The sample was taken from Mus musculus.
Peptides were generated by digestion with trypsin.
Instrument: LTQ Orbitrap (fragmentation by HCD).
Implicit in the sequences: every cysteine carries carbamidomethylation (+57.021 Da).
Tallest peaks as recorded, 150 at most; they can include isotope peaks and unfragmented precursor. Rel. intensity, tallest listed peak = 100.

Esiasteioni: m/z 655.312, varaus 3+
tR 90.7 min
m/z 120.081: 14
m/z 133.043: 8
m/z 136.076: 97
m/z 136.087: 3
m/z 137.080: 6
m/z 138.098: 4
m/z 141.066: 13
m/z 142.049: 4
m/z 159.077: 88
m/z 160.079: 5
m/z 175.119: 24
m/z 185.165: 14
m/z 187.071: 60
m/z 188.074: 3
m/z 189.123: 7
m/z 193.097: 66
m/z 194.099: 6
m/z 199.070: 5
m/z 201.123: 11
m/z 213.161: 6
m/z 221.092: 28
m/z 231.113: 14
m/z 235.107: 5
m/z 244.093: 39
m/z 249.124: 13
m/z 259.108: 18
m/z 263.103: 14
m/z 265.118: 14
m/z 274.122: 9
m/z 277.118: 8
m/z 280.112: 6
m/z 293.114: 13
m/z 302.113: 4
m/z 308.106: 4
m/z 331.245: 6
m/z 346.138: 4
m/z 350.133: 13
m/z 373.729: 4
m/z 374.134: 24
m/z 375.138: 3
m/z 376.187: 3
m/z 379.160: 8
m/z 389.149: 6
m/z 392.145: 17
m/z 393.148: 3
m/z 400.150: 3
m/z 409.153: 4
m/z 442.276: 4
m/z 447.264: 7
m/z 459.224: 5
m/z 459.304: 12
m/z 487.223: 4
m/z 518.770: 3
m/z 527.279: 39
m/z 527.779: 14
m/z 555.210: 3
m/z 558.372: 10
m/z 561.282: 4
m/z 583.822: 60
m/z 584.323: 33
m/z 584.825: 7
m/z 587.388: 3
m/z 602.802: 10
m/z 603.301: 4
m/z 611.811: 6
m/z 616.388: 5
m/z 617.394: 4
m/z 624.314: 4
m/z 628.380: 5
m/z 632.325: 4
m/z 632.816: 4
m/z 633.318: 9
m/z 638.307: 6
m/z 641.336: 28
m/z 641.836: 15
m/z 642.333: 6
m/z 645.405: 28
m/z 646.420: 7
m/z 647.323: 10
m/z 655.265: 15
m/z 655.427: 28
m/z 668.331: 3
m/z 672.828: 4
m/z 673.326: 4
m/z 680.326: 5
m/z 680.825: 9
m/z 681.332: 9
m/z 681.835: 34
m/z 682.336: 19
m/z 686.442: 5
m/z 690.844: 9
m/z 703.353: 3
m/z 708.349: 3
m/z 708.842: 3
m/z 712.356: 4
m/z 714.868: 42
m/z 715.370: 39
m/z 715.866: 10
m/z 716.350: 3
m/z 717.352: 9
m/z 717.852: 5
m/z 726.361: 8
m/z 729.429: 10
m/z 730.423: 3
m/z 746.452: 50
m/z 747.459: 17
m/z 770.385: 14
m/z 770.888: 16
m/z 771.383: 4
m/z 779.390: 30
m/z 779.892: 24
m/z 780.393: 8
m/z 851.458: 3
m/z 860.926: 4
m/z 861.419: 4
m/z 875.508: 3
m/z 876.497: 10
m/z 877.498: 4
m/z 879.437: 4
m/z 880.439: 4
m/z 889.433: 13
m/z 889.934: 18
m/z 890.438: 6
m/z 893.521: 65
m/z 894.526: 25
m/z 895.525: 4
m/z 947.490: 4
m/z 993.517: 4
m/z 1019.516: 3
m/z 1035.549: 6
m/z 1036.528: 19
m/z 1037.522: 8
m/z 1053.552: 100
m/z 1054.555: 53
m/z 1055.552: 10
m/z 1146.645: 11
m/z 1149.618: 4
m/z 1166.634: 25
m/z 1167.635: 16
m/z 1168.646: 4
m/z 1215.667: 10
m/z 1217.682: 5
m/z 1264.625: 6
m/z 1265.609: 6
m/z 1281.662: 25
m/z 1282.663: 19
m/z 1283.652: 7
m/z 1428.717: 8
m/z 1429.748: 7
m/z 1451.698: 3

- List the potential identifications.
    DAGYEFDICFTSVQK(me2)R, fairly confident

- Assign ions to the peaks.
  1053.55 -> y8 | 136.08 -> imm(Y) | 159.08 -> a2 | 193.10 -> int. GY-CO | 893.52 -> y7 | 187.07 -> b2 | 583.82 -> y9++ | 1054.56 -> y8 13C | 746.45 -> y6 | 714.87 -> y11++ | 244.09 -> b3 | 715.37 -> y11++ 13C | 527.28 -> y8++ | 584.32 -> y9++ 13C | 779.39 -> y12++ | 645.41 -> y5 | 221.09 -> int. GY | 641.34 -> y10++ | 1166.63 -> y9 | 894.53 -> y7 13C | 1281.66 -> y10 | 779.89 -> y12++ 13C | 374.13 -> int. EFD-H2O | 175.12 -> y1 | 1036.53 -> y8-NH3 | 1282.66 -> y10 13C | 259.11 -> int. EF-H2O | 889.93 -> y14++ 13C | 392.15 -> int. EFD | 747.46 -> y6 13C | 770.89 -> y12-H2O++ 13C | 1167.64 -> y9 13C | 641.84 -> y10++ 13C | 120.08 -> imm(F) | 527.78 -> y8++ 13C | 265.12 -> int. YE-CO | 770.39 -> y12-H2O++ | 263.10 -> int. FD | 231.11 -> int. FT-H2O | 889.43 -> y14++ | 249.12 -> int. FT | 350.13 -> int. GYE | 293.11 -> int. YE | 459.30 -> y3 | 715.87 -> y11++ 13C2 | 876.50 -> y7-NH3 | 729.43 -> y6-NH3 | 558.37 -> y4 | 1055.55 -> y8 13C2 | 274.12 -> int. IC | 277.12 -> int. EF | 133.04 -> imm(C(cam)) | 780.39 -> y12++ 13C2 | 584.83 -> y9++ 13C2 | 447.26 -> y7++ | 137.08 -> imm(Y) 13C | 280.11 -> int. CF-CO | 890.44 -> y14++ 13C2 | 194.10 -> int. GY-CO 13C | 1035.55 -> y8-H2O | 642.33 -> y10++ 13C2 | 389.15 -> b4-H2O | 331.25 -> y2 | 1264.63 -> y10-NH3 | 235.11 -> int. FD-CO | 628.38 -> y5-NH3 | 160.08 -> a2 13C | 308.11 -> int. CF | 442.28 -> y3-NH3 | 860.93 -> y13++ | 1168.65 -> y9 13C2 | 409.15 -> int. CFT | 771.38 -> y12-H2O++ 13C2 | 632.33 -> y10-H2O++ | 877.50 -> y7-NH3 13C | 373.73 -> y6++ | 895.53 -> y7 13C2 | 1149.62 -> y9-NH3 | 632.82 -> y10-NH3++ | 518.77 -> y8-NH3++ | 555.21 -> int. YEFD | 375.14 -> int. EFD-H2O 13C | 376.19 -> int. FDI | 875.51 -> y7-H2O | 188.07 -> b2 13C | 393.15 -> int. EFD 13C

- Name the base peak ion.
  That peak, m/z 1053.552, is y8: the last 8 residues (CFTSVQKR), charge 1+.